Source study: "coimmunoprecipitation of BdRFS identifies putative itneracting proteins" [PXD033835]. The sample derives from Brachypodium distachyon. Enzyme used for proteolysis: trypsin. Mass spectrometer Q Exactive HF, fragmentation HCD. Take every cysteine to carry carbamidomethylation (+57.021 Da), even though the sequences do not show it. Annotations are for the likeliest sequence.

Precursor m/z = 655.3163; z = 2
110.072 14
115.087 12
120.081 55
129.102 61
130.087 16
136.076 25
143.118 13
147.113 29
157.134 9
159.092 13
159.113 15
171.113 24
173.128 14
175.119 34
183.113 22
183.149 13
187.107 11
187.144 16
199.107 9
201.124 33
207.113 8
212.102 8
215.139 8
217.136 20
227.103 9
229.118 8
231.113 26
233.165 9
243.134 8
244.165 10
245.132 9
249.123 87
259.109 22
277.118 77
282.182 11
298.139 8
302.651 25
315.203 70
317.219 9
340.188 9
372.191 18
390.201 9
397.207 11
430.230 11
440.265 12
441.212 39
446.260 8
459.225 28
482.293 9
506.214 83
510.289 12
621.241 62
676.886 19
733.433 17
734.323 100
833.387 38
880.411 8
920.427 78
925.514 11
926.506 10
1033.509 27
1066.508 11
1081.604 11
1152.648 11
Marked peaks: 120.081 = F immonium; 159.113 = internal SV-CO; 173.128 = internal LS-CO; 175.119 = y1; 183.113 = internal LS-H2O; 187.107 = internal SV; 201.124 = internal LS; 229.118 = internal LD; 249.123 = a2; 259.109 = b2-H2O; 277.118 = b2; 372.191 = b3-H2O; 390.201 = b3; 459.225 = b4-H2O; 506.214 = y4; 621.241 = y5; 734.323 = y6; 833.387 = y7; 920.427 = y8; 1033.509 = y9
Best candidate: EFLSVLDGNCR
Match probability: 99%
Lower-ranked matches: none
Chemical formula: C55H88N16O19S; Calculated monoisotopic mass: 1308.6132 Da; Precursor mass error: +3.7 ppm; Explained intensity: 54%; Bond coverage: 7 of 10; Organism: Brachypodium distachyon; Precursor neutral mass: 1308.618 Da; Residues the ladder does not order: E1-F2, G8-C10